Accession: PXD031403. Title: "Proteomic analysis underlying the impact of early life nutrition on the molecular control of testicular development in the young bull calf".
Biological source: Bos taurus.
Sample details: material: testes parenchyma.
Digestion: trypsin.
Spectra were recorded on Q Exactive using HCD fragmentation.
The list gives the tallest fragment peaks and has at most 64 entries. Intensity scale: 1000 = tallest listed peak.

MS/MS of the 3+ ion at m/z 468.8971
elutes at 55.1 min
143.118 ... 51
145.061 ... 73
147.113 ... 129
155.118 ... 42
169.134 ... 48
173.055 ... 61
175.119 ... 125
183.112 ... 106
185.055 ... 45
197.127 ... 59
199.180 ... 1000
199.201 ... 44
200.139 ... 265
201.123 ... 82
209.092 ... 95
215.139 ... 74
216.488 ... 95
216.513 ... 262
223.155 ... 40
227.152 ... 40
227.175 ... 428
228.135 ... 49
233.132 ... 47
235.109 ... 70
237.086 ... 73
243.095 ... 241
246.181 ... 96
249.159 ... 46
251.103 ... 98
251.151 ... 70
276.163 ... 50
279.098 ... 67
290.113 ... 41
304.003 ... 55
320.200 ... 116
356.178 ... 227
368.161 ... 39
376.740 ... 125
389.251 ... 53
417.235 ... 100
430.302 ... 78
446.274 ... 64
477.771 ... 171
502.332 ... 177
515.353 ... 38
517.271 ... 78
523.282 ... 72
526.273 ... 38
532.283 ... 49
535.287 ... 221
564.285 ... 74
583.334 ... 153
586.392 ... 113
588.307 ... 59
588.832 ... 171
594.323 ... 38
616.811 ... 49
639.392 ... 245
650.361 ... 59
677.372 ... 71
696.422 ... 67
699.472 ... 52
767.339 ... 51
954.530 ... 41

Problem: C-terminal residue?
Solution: R = arginine.

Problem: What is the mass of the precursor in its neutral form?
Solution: It comes to 1403.669 Da, via (m/z − 1.00728) × 3.

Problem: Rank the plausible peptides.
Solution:
1. GDYDSDIHLITR - 99%

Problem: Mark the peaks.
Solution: 639.392 y5, 535.287 y9(2+), 502.332 y4, 477.771 y8(2+), 376.740 y6(2+), 175.119 y1, 320.200 y5(2+), 145.061 a2, 173.055 b2, 389.251 y3, 276.163 y2, 616.811 y10(2+), 954.530 y8, 526.273 y9-H2O(2+)